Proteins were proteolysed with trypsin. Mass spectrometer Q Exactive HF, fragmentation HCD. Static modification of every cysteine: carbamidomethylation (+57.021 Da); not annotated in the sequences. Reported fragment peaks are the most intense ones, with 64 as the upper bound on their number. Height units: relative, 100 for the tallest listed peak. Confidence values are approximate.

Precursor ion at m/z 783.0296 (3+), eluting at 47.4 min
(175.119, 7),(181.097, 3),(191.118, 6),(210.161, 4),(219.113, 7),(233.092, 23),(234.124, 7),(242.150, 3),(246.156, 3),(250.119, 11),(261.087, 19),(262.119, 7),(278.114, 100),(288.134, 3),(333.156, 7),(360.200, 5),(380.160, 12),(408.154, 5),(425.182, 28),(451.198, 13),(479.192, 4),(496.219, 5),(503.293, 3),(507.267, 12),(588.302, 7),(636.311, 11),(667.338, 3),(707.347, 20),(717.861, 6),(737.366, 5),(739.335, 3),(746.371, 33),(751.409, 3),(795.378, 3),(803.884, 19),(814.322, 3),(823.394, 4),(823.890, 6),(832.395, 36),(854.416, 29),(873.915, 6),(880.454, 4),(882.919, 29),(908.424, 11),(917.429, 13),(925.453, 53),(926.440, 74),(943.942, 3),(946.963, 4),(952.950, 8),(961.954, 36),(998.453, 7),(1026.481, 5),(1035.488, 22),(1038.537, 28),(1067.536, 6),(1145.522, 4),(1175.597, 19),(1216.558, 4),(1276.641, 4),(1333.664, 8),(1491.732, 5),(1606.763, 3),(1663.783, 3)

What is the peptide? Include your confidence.
1. YNFASTGN(+0.98)GTGTHLAFAEFNAR (prob. 0.99)

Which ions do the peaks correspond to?
y1 at 175.12, y2 at 246.16, y3 at 360.20, y4 at 507.27, y5 at 636.31, y6 at 707.35, y7 at 854.42, y8 at 925.45, y9 at 1038.54, y10 at 1175.60, y10^2 at 588.30, y11 at 1276.64, y12 at 1333.66, y12^2 at 667.34, y13^2 at 717.86, y14 at 1491.73, y14^2 at 746.37, y15 at 1606.76, y15^2 at 803.88, y16 at 1663.78, y16^2 at 832.40, y17^2 at 882.92, y18^2 at 926.44, y19^2 at 961.95, y20^2 at 1035.49, b2 at 278.11, b3 at 425.18, b4 at 496.22, y8-NH3 at 908.42, y14-H2O^2 at 737.37, y15-NH3^2 at 795.38, y16-H2O^2 at 823.39, y16-NH3^2 at 823.89, y17-H2O^2 at 873.92, y18-H2O^2 at 917.43, y19-H2O^2 at 952.95, y20-H2O^2 at 1026.48, b2-NH3 at 261.09, b3-NH3 at 408.15, b4-NH3 at 479.19, a2 at 250.12, internal FA-CO at 191.12, internal FA at 219.11, internal NF-CO at 234.12, internal NF at 262.12, internal NFA at 333.16

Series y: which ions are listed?
y1, y2, y3, y4, y5, y6, y7, y8, y9, y10, y11, y12, y13, y14, y15, y16, y17, y18, y19 and y20.

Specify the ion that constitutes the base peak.
The peak at m/z 278.114 is the ion b2, which here means the first 2 residues (YN), charge 1+.